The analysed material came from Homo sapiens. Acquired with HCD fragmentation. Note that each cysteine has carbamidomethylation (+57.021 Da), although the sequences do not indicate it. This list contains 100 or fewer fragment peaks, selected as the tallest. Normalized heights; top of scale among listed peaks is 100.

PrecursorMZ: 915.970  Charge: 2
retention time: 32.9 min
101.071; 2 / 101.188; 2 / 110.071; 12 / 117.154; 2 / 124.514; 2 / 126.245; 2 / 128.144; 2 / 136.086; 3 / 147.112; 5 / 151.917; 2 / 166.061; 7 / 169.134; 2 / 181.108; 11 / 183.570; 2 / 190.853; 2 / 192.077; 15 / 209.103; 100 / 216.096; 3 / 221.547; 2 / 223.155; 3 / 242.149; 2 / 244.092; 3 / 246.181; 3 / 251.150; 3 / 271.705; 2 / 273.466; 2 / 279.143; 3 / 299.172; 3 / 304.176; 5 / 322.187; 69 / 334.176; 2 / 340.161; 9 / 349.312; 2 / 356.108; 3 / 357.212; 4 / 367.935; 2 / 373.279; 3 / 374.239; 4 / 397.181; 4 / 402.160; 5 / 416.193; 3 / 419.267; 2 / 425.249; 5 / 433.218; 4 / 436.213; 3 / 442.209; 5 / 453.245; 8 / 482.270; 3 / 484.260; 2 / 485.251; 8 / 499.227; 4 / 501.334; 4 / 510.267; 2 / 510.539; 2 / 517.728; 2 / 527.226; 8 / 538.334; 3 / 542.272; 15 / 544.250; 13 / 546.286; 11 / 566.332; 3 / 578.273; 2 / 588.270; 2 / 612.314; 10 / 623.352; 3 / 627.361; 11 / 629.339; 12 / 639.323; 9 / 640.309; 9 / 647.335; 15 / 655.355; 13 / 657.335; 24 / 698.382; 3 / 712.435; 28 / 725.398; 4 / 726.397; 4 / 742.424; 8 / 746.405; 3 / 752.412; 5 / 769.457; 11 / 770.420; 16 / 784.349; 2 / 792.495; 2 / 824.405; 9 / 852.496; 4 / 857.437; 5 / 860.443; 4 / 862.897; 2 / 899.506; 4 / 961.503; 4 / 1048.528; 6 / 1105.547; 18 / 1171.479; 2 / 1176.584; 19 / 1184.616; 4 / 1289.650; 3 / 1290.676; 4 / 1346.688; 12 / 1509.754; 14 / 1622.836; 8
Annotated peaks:
m/z 147.112: y1
m/z 246.181: y2
m/z 374.239: y3
m/z 546.286: y5
m/z 647.335: y6
m/z 746.405: y7
m/z 860.443: y8
m/z 1048.528: y10
m/z 1105.547: y11
m/z 1176.584: y12
m/z 1346.688: y14
m/z 1509.754: y15
m/z 1622.836: y16
m/z 209.103: b2
m/z 322.187: b3
m/z 485.251: b4
m/z 542.272: b5
m/z 655.355: b6
m/z 726.397: b7
m/z 357.212: y3-NH3
m/z 304.176: b3-H2O
m/z 181.108: a2
m/z 627.361: a6
m/z 216.096: internal-TN
m/z 223.155: internal-HL-CO
m/z 242.149: internal-GIA
m/z 244.092: internal-DQ
m/z 251.150: internal-HL
m/z 299.172: internal-GIAG
m/z 334.176: internal-LYG
m/z 402.160: internal-TGDQ
m/z 101.071: immonium Q
m/z 110.071: immonium H
Possible identities:
1. AHLYGIAGSTNVTGDQVK - confident, 99%
Mods: none; Chemical formula: C79H127N23O27; Share of listed intensity explained: 54%; Backbone bonds with an ion: 14 of 17; Species: Homo sapiens; Neutral mass: 1829.925 Da